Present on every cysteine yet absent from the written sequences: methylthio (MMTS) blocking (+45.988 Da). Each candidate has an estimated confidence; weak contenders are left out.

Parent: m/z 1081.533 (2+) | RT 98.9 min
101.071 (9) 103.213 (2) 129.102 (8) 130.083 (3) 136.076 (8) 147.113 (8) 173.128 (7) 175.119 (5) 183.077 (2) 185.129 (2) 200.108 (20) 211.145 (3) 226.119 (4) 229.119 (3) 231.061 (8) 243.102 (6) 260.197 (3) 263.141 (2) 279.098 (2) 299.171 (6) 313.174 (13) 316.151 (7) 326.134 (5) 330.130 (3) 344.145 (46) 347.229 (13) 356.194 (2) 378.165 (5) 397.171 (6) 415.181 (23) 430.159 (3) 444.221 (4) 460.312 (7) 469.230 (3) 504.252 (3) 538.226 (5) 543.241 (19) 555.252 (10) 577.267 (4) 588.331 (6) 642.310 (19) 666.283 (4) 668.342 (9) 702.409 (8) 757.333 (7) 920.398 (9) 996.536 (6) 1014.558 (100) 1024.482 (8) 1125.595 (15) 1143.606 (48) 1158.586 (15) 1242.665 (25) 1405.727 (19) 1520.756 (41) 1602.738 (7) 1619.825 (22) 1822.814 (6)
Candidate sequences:
* DDIAQVDYVEPSQNQISLK, 99%
PTMs: none | Molecular formula: C93H148N24O35 | Matched intensity: 78% | Bonds covered: 14 of 18 | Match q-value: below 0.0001 | Protein match: Transcription elongation factor SPT5 (SUPT5H, Q5ZI08) | Residues: 285-303 | Organism: Gallus gallus
Peak labels:
m/z 101.07: immonium Q
m/z 129.10: y1-H2O
m/z 136.08: immonium Y
m/z 147.11: y1
m/z 185.13: int(IA)
m/z 229.12: int(DI)
m/z 231.06: b2
m/z 260.20: y2
m/z 263.14: int(YV)
m/z 279.10: int(DY)
m/z 299.17: int(AQV)
m/z 316.15: a3
m/z 326.13: b3-H2O
m/z 344.15: b3
m/z 347.23: y3
m/z 356.19: int(NQI)
m/z 378.17: int(VDY)
m/z 397.17: b4-H2O
m/z 415.18: b4
m/z 460.31: y4
m/z 543.24: b5
m/z 555.25: int(PSQNQ)
m/z 642.31: b6
m/z 702.41: y6
m/z 757.33: b7
m/z 920.40: b8
m/z 996.54: y9-H2O
m/z 1014.56: y9
m/z 1125.60: y10-H2O
m/z 1143.61: y10
m/z 1242.67: y11
m/z 1405.73: y12
m/z 1520.76: y13
m/z 1619.83: y14

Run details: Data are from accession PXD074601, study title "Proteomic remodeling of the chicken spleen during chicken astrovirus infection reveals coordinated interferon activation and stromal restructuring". The sample was obtained from Gallus gallus. Sample conditions: strain: specific-pathogen-free White Leghorn; material: spleen; time: 4 days post-infection. The protease used was trypsin. The mass spectrometer was Q Exactive.